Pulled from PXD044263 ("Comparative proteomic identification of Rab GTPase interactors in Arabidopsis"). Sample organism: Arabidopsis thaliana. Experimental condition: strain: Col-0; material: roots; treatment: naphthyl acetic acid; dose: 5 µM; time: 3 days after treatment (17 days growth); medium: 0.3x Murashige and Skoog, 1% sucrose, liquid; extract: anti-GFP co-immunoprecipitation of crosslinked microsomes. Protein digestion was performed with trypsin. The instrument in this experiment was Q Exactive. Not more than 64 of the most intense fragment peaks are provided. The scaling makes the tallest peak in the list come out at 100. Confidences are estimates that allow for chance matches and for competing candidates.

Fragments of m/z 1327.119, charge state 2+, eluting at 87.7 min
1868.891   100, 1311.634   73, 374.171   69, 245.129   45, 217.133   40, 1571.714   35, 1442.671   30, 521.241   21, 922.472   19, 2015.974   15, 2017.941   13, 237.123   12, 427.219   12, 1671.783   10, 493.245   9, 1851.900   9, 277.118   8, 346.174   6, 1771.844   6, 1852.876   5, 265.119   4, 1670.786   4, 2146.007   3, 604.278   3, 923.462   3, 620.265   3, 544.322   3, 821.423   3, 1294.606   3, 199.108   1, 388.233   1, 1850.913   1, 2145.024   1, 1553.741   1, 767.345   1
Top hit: TYPFEFPTVEMPYETYNGVNVR
Probability correct: 0.99
Elemental formula: C123H173N27O37S | Calculated mass: 2652.2206 Da | Intensity explained: 90% | Backbone bonds with an ion: 13 of 21 | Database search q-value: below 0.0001 | Observed mass: 2652.223 Da
Matched peaks:
y3 +NVR 388.233
y5 +GV 544.322
y7 +YN 821.423
y8 +T 922.472
y11 +PYE 1311.634
y12 +M 1442.671
y13 +E 1571.714
y14 +V 1670.786
y15 +T 1771.844
y16 +P 1868.891
y17 +F 2015.974
y18 +E 2145.024
b2 +TY 265.119
y11-NH3 1294.606
b5-H2O 620.265
b6-H2O 767.345
a2 237.123
internal PT 199.108
internal PF-CO 217.133
internal PF 245.129
internal FE 277.118
internal FPT 346.174
internal PFE 374.171
internal PTVE 427.219
internal PFEF 521.241